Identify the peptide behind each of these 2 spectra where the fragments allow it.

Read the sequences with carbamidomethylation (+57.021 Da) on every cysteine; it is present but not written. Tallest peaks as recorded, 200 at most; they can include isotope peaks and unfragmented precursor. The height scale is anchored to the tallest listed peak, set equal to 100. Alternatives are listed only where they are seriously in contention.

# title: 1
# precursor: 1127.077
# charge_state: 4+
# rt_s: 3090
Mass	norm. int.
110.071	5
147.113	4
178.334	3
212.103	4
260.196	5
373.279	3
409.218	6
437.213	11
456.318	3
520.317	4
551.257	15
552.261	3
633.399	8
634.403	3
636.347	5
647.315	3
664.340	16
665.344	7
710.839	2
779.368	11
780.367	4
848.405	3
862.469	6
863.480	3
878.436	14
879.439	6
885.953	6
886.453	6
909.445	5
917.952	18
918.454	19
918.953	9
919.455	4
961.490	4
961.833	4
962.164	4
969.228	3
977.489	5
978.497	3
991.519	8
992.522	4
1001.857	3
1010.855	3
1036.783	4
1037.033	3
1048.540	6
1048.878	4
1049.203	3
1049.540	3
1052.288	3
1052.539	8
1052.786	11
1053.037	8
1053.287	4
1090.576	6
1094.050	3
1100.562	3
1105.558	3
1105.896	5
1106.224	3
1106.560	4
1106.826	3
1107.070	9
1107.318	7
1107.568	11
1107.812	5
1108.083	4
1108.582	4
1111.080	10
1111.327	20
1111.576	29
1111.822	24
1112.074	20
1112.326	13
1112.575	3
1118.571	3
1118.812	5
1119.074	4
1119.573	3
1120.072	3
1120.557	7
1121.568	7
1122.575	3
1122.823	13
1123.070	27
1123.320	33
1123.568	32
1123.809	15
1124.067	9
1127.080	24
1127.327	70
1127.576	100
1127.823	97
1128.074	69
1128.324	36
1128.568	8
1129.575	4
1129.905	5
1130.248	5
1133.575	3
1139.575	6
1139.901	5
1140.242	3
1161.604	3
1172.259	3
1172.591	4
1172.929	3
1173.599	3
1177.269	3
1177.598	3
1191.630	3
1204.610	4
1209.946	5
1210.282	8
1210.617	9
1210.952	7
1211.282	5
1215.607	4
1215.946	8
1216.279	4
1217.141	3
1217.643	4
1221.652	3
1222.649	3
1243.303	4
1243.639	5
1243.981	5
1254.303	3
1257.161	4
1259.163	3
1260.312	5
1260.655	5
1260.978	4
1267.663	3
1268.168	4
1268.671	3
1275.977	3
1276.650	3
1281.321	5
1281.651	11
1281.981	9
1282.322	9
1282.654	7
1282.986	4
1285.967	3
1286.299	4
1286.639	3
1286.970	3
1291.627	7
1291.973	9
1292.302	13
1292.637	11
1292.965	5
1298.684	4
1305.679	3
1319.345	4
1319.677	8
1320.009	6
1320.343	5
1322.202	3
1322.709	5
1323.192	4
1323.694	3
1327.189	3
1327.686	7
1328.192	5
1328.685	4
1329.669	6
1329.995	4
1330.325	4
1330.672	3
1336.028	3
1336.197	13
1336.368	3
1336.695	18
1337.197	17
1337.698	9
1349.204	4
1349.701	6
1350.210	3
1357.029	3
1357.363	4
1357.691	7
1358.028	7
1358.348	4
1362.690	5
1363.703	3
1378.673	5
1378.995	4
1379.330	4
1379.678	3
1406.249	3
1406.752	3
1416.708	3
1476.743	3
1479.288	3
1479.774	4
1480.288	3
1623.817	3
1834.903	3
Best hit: LGEHNIDVLEGNEQFINAAK[+14.0157]IITHPNFNGNTLDNDIM[+15.9949]LIK 75%
Identified fragments:
1127.576 → precursor 4+ iso2
1127.823 → precursor 4+ iso3
1127.327 → precursor 4+ iso1
1123.320 → precursor-NH3 4+ iso2
1123.568 → precursor-NH3 4+ iso3
1111.576 → precursor-CH4SO 4+ iso2
1123.070 → precursor-NH3 4+ iso1
1111.822 → precursor-CH4SO 4+ iso3
1127.080 → precursor 4+
1111.327 → precursor-CH4SO 4+ iso1
918.454 → y16 2+ iso1
1336.695 → b24 2+ iso1
917.952 → y16 2+
1337.197 → b24 2+ iso2
664.340 → b6
551.257 → b5
878.436 → b8
1336.197 → b24 2+
1122.823 → precursor-NH3 4+
779.368 → b7
437.213 → b4
1281.651 → y34 3+ iso1
1292.637 → b12 iso1
1052.786 → y37 4+ iso2
1111.080 → precursor-CH4SO 4+
1281.981 → y34 3+ iso2
1282.322 → y34 3+ iso3
918.953 → y16 2+ iso2
1210.617 → y32 3+ iso2
1337.698 → b24 2+ iso3
633.399 → y5
1053.037 → y37 4+ iso3
1210.282 → y32 3+ iso1
1052.539 → y37 4+ iso1
991.519 → b9
1358.028 → y36 3+ iso3
1291.627 → b12
1357.691 → y36 3+ iso2
665.344 → b6 iso1
1210.952 → y32 3+ iso3
1120.557 → b10
1121.568 → b10 iso1
1327.686 → b24-NH3 2+
1090.576 → y9
885.953 → y16-CH4SO 2+
862.469 → y7
886.453 → y16-CH4SO 2+ iso1
879.439 → b8 iso1
409.218 → a4
1048.540 → b28 3+
1349.701 → y24 2+ iso1
636.347 → a6
110.071 → imm(H)
1105.896 → b30 3+ iso1
1281.321 → y34 3+
1209.946 → y32 3+
977.489 → y8
1328.192 → b24-NH3 2+ iso1
1362.690 → y12
260.196 → y2
909.445 → y16-NH3 2+
1106.560 → b30 3+ iso3
1328.685 → b24-NH3 2+ iso2
147.113 → y1
1172.591 → y31 3+ iso1
992.522 → b9 iso1
962.164 → b26 3+ iso2
780.367 → b7 iso1
961.833 → b26 3+ iso1
961.490 → b26 3+
919.455 → y16 2+ iso3
1217.643 → b22 2+ iso1
1349.204 → y24 2+
1357.363 → y36 3+ iso1
520.317 → y4
1048.878 → b28 3+ iso1
1268.168 → b23 2+ iso1
212.103 → internal PN
373.279 → y3
1172.259 → y31 3+
1106.224 → b30 3+ iso2
1327.189 → b24-H2O 2+
848.405 → b15 2+
1259.163 → b23-NH3 2+
1268.671 → b23 2+ iso2
1479.288 → y26 2+
1476.743 → y13
1217.141 → b22 2+
647.315 → b6-NH3
552.261 → b5 iso1
1049.203 → b28 3+ iso2
978.497 → y8 iso1
1105.558 → b30 3+
1350.210 → y24 2+ iso2
1363.703 → y12 iso1
1052.288 → y37 4+
1267.663 → b23 2+
1834.903 → y16
634.403 → y5 iso1
1122.575 → b10 iso2
1357.029 → y36 3+
1623.817 → y14
1191.630 → y10
1305.679 → y11
1049.540 → b28 3+ iso3
1172.929 → y31 3+ iso2
456.318 → y4-CH4SO
710.839 → b13 2+

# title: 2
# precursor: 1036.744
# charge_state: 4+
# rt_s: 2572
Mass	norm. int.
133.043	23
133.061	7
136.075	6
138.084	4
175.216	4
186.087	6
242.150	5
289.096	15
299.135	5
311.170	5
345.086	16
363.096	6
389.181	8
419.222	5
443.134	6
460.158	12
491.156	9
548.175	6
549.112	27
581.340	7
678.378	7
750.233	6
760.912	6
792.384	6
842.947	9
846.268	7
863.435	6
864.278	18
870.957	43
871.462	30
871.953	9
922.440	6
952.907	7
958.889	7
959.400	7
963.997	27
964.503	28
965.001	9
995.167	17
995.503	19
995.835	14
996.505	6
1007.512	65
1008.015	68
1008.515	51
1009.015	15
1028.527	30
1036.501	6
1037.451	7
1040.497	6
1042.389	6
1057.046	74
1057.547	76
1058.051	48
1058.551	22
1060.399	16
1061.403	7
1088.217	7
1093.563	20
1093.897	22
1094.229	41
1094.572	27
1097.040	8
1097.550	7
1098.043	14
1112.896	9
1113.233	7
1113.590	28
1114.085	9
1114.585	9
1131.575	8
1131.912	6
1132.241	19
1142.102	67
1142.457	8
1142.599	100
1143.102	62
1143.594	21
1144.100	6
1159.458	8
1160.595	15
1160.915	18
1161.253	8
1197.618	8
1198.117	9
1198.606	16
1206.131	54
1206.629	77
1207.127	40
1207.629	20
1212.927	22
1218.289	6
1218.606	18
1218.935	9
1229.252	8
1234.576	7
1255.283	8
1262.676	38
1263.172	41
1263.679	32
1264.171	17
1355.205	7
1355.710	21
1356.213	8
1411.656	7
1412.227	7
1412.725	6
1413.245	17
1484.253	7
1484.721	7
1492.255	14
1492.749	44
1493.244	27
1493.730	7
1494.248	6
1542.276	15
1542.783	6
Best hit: DSCQGDSGGPVVCNGQLQGIVSWGYGCAQKRRPGVYTK with an M+2 precursor 85%; DSCQGDSGGPVVCN[+0.9840]GQLQGIVSWGYGCAQKRRPGVYTK with an M+1 precursor 10%
Intensity explained: 79%
Protein's organism: Homo sapiens
Identified fragments for the leading candidate:
1142.599 → y20 2+ iso1
1206.629 → y21 2+ iso1
1057.547 → y18 2+ iso1
1057.046 → y18 2+
1008.015 → y17 2+ iso1
1142.102 → y20 2+
1007.512 → y17 2+
1143.102 → y20 2+ iso2
1206.131 → y21 2+
1008.515 → y17 2+ iso2
1058.051 → y18 2+ iso2
1492.749 → y26 2+ iso1
870.957 → y15 2+
1263.172 → y22 2+ iso1
1094.229 → y29 3+ iso2
1207.127 → y21 2+ iso2
1262.676 → y22 2+
1263.679 → y22 2+ iso2
871.462 → y15 2+ iso1
964.503 → y16 2+ iso1
1113.590 → y19 2+
963.997 → y16 2+
1094.572 → y29 3+ iso3
1493.244 → y26 2+ iso2
133.043 → imm(C(cam))
1058.551 → y18 2+ iso3
1093.897 → y29 3+ iso1
1355.710 → y24 2+ iso1
1143.594 → y20 2+ iso3
1207.629 → y21 2+ iso3
1093.563 → y29 3+
1132.241 → y31 3+ iso2
995.503 → y26 3+ iso1
864.278 → b9
1264.171 → y22 2+ iso3
995.167 → y26 3+
345.086 → b3-H2O
1060.399 → b11
1009.015 → y17 2+ iso3
289.096 → internal CQ
1160.595 → y32 3+
995.835 → y26 3+ iso2
1492.255 → y26 2+
1198.117 → y21-NH3 2+ iso1
491.156 → b4
1114.085 → y19 2+ iso1
1114.585 → y19 2+ iso2
965.001 → y16 2+ iso2
1159.458 → b12
1197.618 → y21-NH3 2+
1131.575 → y31 3+
1142.457 → b12-NH3
1356.213 → y24 2+ iso2
846.268 → b9-H2O
1412.227 → y25 2+
1061.403 → b11 iso1
1355.205 → y24 2+
186.087 → internal QG
750.233 → b7
1131.912 → y31 3+ iso1
1042.389 → b11-H2O
548.175 → b5
1412.725 → y25 2+ iso1
760.912 → y13 2+
363.096 → b3
136.075 → imm(Y)
299.135 → internal SGGP
242.150 → internal QL
311.170 → internal GGPV

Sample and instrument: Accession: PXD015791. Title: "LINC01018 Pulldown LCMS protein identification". Derived from Homo sapiens. Biotinylated in vitro transcribed RNA on monomeric avidin beads incubated with humanized liver lysate, biotin elution, reduction, alkylation, trypsin digestion, ZipTip desalting; nanoLC C18 50 cm, DDA HCD on Orbitrap Fusion Lumos. The sample: strain: humanized TK-NOG mouse; material: liver tissue lysate; treatment: no RNA control pull-down; extract: biotin-RNA pull-down eluate. The proteins had been digested by trypsin. Which instrument and fragmentation? Orbitrap Fusion Lumos and HCD.